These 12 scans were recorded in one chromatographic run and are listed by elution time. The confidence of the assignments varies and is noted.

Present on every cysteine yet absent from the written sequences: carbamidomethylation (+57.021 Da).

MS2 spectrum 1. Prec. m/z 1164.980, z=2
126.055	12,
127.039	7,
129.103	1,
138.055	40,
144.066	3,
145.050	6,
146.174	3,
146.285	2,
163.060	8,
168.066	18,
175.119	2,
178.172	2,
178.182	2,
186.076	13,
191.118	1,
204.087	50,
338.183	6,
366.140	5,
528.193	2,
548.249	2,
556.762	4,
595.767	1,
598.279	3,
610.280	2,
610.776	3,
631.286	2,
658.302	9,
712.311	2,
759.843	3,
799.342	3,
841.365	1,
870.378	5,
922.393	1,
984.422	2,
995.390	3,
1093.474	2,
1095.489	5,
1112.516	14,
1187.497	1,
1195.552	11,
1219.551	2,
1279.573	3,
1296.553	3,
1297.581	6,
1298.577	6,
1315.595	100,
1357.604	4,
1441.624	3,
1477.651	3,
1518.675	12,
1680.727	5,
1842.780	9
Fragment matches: y1 +R = 175.119 | y2 +Y = 338.183 | y5 +NME = 712.311 | y6 +S = 799.342 | y7 +A = 870.378 | y8 +N = 984.422 | ox HexNAc fragment = 138.055 | ox HexNAc fragment = 144.066 | ox HexNAc-2H2O = 168.066 | ox HexNAc-H2O = 186.076 | ox HexNAc = 204.087 | ox HexHexNAc = 366.140 | ox Hex2HexNAc = 528.193 | Y0++ = 556.762 | Y1++ = 658.302 | Y2++ = 759.843 | Y0 = 1112.516 | Y1 = 1315.595 | Y2 = 1518.675 | Y3 = 1680.727 | Y4 = 1842.780
Candidates, best first:
- KN[+1216.4229]ASNMEYR, probability 90%

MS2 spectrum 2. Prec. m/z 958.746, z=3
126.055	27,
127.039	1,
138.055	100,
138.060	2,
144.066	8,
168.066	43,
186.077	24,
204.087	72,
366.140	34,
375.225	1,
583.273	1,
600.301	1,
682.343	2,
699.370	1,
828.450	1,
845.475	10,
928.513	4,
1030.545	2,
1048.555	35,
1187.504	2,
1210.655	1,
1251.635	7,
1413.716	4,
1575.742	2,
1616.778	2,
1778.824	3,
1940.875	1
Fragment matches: y3 +EVK = 375.225 | b6 = 600.301 | b7 +V = 699.370 | b6-NH3 = 583.273 | b7-NH3 = 682.343 | ox HexNAc fragment = 138.055 | ox HexNAc fragment = 144.066 | ox HexNAc-2H2O = 168.066 | ox HexNAc-H2O = 186.077 | ox HexNAc = 204.087 | ox HexHexNAc = 366.140 | Y0 = 845.475 | Y1 = 1048.555 | Y2 = 1251.635 | Y4 = 1575.742
Candidates, best first:
- AN[+2028.7404]ATIEVK, probability 90%

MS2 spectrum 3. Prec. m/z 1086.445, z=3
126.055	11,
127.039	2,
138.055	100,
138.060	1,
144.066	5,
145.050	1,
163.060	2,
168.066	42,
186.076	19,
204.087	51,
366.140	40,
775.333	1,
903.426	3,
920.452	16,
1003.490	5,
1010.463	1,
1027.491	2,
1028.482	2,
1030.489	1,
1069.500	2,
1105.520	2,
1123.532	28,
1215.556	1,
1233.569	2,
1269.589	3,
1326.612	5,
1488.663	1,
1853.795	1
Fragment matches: -
Candidates, best first: none found

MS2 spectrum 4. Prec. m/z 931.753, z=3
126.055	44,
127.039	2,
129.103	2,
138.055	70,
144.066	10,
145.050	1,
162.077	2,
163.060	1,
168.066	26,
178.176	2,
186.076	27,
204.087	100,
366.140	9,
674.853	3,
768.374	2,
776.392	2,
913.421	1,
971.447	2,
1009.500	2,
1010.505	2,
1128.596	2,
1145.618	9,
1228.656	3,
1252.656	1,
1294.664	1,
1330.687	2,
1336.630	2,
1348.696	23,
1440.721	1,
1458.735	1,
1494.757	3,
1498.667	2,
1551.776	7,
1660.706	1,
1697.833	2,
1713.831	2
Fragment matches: -
Candidates, best first: no peptide assigned

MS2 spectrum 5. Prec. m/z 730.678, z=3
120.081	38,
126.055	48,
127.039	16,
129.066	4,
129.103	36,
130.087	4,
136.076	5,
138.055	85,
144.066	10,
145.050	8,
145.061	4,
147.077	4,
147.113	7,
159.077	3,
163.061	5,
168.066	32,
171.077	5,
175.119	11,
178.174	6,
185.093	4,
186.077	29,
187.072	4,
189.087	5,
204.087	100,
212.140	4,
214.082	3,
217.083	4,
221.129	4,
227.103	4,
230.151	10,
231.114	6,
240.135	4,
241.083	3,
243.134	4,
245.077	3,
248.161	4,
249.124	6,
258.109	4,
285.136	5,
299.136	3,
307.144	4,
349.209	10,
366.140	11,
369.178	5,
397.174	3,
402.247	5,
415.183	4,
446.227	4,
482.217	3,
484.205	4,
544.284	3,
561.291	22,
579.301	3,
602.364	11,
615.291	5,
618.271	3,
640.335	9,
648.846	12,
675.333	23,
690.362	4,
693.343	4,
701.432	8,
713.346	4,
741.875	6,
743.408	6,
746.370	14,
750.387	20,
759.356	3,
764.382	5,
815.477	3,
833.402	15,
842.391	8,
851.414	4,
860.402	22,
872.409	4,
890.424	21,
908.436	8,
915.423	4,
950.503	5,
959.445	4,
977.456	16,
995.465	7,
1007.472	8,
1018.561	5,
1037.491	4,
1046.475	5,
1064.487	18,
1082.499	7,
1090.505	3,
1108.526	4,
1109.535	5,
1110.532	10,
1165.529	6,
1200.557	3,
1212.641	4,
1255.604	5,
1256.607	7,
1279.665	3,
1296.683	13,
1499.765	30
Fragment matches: y1 +R = 175.119 | y3 +VQ = 402.247 | y5 +TV = 602.364 | y6 +V = 701.432 | y7 +N = 815.477 | b4 = 482.217 | ox HexNAc fragment = 138.055 | ox HexNAc fragment = 144.066 | ox HexNAc-2H2O = 168.066 | ox HexNAc-H2O = 186.077 | ox HexNAc = 204.087 | ox HexHexNAc = 366.140 | Y0++ = 648.846 | Y1++ = 750.387 | Y0 = 1296.683 | Y1 = 1499.765
Candidates, best first:
- WTGHNVTVVQR, glycosylated (about 892 Da of glycan, composition uncertain), taking the precursor as the M+1 isotope peak, probability 90%

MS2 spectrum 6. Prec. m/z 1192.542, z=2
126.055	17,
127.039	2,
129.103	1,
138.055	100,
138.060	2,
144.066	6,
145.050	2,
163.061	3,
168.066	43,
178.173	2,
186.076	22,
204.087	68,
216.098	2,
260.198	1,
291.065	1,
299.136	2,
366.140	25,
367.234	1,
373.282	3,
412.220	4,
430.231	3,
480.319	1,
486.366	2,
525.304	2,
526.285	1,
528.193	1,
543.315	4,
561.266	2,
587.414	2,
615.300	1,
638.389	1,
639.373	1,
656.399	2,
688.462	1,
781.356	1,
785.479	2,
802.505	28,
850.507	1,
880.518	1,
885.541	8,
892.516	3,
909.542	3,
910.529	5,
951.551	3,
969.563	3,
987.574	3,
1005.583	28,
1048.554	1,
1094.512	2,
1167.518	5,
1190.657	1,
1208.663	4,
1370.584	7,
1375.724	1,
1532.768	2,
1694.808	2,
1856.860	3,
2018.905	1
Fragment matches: y2 +LK = 260.198 | y3 +L = 373.282 | y4 +I = 486.366 | y5 +T = 587.414 | y6 +T = 688.462 | b2 +NT = 216.098 | b4 +TI = 430.231 | b5 +L = 543.315 | b6 +L = 656.399 | y1-H2O = 129.103 | b3-H2O = 299.136 | b4-H2O = 412.220 | b5-H2O = 525.304 | b5-NH3 = 526.285 | b6-H2O = 638.389 | b6-NH3 = 639.373 | ox HexNAc fragment = 138.055 | ox HexNAc fragment = 144.066 | ox HexNAc-2H2O = 168.066 | ox HexNAc-H2O = 186.076 | ox HexNAc = 204.087 | ox HexHexNAc = 366.140 | ox Hex2HexNAc = 528.193 | Y0 = 802.505 | Y1 = 1005.583 | Y2 = 1208.663 | Y4 = 1532.768
Candidates, best first:
- NTTILLK with an N-glycan of about 1582 Da, composition not settled, probability 90%

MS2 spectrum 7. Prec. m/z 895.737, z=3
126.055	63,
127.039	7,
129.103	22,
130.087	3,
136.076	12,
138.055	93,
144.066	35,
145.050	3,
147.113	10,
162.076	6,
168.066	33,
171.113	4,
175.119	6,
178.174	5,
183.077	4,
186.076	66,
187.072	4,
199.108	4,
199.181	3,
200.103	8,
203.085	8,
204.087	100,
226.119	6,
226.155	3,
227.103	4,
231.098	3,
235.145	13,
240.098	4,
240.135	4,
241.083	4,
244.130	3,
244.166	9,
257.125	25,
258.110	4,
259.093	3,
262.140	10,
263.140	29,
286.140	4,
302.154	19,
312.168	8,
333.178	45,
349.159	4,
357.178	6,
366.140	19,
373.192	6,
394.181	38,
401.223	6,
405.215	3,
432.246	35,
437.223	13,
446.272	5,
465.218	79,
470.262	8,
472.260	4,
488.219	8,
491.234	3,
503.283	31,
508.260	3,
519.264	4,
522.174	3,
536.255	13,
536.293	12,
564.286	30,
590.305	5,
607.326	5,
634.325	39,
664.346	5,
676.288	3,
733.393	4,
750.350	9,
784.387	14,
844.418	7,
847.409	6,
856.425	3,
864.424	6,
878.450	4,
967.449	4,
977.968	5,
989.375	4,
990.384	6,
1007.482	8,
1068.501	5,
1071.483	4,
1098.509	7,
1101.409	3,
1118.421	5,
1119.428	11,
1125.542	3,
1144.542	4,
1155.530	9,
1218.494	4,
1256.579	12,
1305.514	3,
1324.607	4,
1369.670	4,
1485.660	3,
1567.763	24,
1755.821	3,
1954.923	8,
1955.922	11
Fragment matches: y1 +K = 147.113 | y2 +P = 244.166 | y4 +PE = 470.262 | y5 +H = 607.326 | y6 +G = 664.346 | y9 +SSE = 967.449 | y10 +T = 1068.501 | y11 +S = 1155.530 | y12 +T = 1256.579 | y13 +L = 1369.670 | y15 +PT = 1567.763 | y15++ = 784.387 | y17 +GM = 1755.821 | b2 +AQ = 200.103 | b3 +G = 257.125 | b15 = 1485.660 | y1-H2O = 129.103 | y1-NH3 = 130.087 | y2-H2O = 226.155 | b2-NH3 = 183.077 | b3-NH3 = 240.098 | b12-H2O = 1144.542 | ox HexNAc fragment = 138.055 | ox HexNAc fragment = 144.066 | ox HexNAc-2H2O = 168.066 | ox HexNAc-H2O = 186.076 | ox HexNAc = 204.087 | ox HexHexNAc = 366.140 | Y0++ = 977.968 | Y0 = 1954.923 | internal PT-CO = 171.113 | internal EG = 187.072 | internal PT = 199.108 | internal PE = 227.103 | Y0 iso1 = 1955.922
Candidates, best first:
- AQGMPTLTSTSSEGHPEPK plus O-linked sugar of composition HexNAc2Hex2 (+730.264 Da), site not determined, probability 90%

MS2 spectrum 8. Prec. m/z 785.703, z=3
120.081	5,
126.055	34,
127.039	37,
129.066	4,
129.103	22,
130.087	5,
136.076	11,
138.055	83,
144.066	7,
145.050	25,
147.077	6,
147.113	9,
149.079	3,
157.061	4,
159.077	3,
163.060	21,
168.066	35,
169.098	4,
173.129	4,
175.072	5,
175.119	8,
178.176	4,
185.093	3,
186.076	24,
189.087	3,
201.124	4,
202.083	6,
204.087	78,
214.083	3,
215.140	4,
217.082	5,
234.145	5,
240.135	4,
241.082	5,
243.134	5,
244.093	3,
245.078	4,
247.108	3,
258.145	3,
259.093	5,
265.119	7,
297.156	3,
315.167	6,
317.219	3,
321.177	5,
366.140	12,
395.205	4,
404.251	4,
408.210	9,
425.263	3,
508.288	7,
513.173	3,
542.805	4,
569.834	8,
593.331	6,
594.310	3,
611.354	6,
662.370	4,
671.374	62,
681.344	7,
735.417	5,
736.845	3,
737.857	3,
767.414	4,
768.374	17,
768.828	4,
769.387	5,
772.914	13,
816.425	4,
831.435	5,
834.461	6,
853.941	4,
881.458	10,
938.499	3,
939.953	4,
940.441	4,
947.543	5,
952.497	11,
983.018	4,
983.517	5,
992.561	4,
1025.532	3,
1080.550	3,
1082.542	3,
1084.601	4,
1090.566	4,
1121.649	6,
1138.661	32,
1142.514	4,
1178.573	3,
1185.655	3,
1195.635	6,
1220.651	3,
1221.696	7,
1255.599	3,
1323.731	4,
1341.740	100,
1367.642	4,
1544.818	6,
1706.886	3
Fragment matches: y1 +K = 147.113 | y3 +GL = 317.219 | y4 +S = 404.251 | b3 +GVT = 258.145 | b4 +H = 395.205 | b5 +L = 508.288 | b7 +NI = 735.417 | b10 +SGL = 992.561 | y1-NH3 = 130.087 | b3-H2O = 240.135 | a2 = 129.103 | ox HexNAc fragment = 138.055 | ox HexNAc fragment = 144.066 | ox HexNAc-2H2O = 168.066 | ox HexNAc-H2O = 186.076 | ox HexNAc = 204.087 | ox HexHexNAc = 366.140 | Y0++ = 569.834 | Y1++ = 671.374 | Y2++ = 772.914 | Y3++ = 853.941 | Y0 = 1138.661 | Y1 = 1341.740 | Y2 = 1544.818 | Y3 = 1706.886 | internal VT-CO = 173.129 | internal VT = 201.124 | internal NIS-H2O = 297.156 | internal NIS = 315.167
Candidates, best first:
- GVTHLN[+1216.4229]ISGLK, probability 90%

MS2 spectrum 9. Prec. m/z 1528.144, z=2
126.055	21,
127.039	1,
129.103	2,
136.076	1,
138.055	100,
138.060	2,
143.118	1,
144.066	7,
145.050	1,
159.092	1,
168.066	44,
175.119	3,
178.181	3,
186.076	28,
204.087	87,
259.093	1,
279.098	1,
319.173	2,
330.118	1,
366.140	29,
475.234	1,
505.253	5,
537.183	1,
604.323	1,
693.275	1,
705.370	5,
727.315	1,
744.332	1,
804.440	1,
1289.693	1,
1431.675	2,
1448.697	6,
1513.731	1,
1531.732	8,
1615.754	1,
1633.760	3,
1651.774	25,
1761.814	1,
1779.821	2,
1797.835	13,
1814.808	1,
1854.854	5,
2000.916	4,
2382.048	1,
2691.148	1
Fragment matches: y1 +R = 175.119 | y3 +GS = 319.173 | y4 +W = 505.253 | y5 +V = 604.323 | y6 +T = 705.370 | y7 +V = 804.440 | b6 = 744.332 | ox HexNAc fragment = 138.055 | ox HexNAc fragment = 144.066 | ox HexNAc-2H2O = 168.066 | ox HexNAc-H2O = 186.076 | ox HexNAc = 204.087 | ox HexHexNAc = 366.140 | Y0 = 1448.697 | Y1 = 1651.774 | Y1+Fuc = 1797.835 | Y2 = 1854.854 | Y2+Fuc = 2000.916 | imm. W = 159.092
Candidates, best first:
- ETWNN[+1606.5867]VTVWGSR, probability 90%

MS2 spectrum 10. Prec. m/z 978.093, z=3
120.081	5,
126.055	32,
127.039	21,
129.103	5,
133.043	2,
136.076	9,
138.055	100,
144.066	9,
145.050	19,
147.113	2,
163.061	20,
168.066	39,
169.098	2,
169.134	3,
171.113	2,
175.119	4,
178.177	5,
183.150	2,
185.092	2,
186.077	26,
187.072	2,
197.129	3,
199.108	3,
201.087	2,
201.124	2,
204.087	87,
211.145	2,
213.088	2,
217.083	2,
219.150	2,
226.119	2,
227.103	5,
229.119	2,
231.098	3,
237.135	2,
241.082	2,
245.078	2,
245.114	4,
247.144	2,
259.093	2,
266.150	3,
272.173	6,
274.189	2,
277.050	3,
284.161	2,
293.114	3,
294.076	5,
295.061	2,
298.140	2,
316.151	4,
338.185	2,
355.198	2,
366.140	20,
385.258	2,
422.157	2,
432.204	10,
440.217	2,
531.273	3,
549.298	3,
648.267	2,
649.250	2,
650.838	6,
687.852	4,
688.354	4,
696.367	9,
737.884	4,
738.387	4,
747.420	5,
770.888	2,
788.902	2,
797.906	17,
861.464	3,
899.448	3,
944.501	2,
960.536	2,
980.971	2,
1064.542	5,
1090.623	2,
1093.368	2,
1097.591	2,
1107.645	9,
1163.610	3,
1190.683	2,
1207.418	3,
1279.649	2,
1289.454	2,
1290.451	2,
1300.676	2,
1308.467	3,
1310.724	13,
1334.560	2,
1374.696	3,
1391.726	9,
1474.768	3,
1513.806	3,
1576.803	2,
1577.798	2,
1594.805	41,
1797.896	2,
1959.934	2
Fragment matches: y1 +R = 175.119 | y2 +P = 272.173 | y3 +L = 385.258 | y7 = 747.420 | y8 +N = 861.464 | y9 +V = 960.536 | y10 +H = 1097.591 | y10++ = 549.298 | b3 +FFH = 432.204 | b4 +V = 531.273 | ox HexNAc fragment = 138.055 | ox HexNAc fragment = 144.066 | ox HexNAc-2H2O = 168.066 | ox HexNAc-H2O = 186.077 | ox HexNAc = 204.087 | ox HexHexNAc = 366.140 | Y0++ = 696.367 | Y1++ = 797.906 | Y2++ = 899.448 | Y0 = 1391.726 | Y1 = 1594.805 | Y2 = 1797.896 | Y3 = 1959.934 | internal LP-CO = 183.150 | internal LP = 211.145 | internal HV = 237.135 | imm. F = 120.081
Candidates, best first:
- FFHVN[+1540.5285]GSAFLPR, probability 90%

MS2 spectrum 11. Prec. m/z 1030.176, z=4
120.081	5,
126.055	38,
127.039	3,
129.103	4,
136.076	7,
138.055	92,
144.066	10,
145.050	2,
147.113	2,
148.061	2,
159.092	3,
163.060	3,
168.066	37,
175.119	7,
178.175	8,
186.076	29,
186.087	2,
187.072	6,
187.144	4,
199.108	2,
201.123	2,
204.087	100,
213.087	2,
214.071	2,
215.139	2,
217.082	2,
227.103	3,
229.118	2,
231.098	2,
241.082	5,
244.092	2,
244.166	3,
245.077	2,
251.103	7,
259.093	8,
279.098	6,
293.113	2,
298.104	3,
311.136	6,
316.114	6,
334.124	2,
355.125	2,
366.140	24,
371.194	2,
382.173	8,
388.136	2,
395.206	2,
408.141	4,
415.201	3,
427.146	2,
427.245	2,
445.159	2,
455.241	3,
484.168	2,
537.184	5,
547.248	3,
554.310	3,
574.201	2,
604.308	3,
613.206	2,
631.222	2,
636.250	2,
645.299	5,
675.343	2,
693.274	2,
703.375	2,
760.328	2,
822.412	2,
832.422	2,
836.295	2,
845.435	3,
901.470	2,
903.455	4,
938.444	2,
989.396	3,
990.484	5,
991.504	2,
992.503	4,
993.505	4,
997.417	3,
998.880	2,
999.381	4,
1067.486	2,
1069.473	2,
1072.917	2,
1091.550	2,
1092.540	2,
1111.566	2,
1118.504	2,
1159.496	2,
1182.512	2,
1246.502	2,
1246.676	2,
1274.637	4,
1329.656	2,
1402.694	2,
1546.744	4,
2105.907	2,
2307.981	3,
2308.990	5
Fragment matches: -
Candidates, best first: unidentified

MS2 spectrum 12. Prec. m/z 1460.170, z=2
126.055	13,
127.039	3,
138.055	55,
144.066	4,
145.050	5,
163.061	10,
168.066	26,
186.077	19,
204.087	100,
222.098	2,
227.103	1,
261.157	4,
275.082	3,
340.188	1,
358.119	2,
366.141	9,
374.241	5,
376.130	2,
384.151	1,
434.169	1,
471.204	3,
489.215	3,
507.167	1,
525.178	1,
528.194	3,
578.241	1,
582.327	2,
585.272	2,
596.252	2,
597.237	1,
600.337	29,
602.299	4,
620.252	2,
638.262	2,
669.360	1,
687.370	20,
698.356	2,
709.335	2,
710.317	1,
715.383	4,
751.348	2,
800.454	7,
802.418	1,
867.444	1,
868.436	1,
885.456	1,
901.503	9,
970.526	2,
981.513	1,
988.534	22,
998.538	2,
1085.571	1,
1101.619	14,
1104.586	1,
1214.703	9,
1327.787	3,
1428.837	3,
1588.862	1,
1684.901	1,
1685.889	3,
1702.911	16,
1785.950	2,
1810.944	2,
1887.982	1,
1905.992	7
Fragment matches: y3 +GGK = 261.157 | y4 +L = 374.241 | y6 +PE = 600.337 | y7 +S = 687.370 | y8 +L = 800.454 | y9 +T = 901.503 | y10 +S = 988.534 | y11 +L = 1101.619 | y12 +L = 1214.703 | y13 +L = 1327.787 | y14 +T = 1428.837 | y15 +C = 1588.862 | b2 +NC = 275.082 | b3 +T = 376.130 | b4 +L = 489.215 | b5 +L = 602.299 | b6 +L = 715.383 | b7 +S = 802.418 | y6-H2O = 582.327 | y7-H2O = 669.360 | y10-H2O = 970.526 | b3-H2O = 358.119 | b4-H2O = 471.204 | b5-NH3 = 585.272 | b6-NH3 = 698.356 | b8-H2O = 885.456 | b9-H2O = 998.538 | b10-H2O = 1085.571 | ox HexNAc fragment = 138.055 | ox HexNAc fragment = 144.066 | ox HexNAc-2H2O = 168.066 | ox HexNAc-H2O = 186.077 | ox HexNAc = 204.087 | ox HexHexNAc = 366.141 | ox Hex2HexNAc = 528.194 | Y0 = 1702.911 | Y1 = 1905.992 | internal PE = 227.103 | internal PEL = 340.188
Candidates, best first:
- N[+1216.4229]CTLLLSTLSPELGGK, probability 90%

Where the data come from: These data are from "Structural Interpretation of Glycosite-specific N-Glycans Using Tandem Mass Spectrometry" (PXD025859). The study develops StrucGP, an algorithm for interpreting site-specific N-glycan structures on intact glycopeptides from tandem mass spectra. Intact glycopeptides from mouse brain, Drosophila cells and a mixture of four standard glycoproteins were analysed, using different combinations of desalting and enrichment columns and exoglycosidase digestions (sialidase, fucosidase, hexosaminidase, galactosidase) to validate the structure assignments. Recorded for this sample: organism: Mus musculus; material: brain; treatment: sialidase. Protease: trypsin. Acquisition: HCD on Orbitrap Fusion Lumos.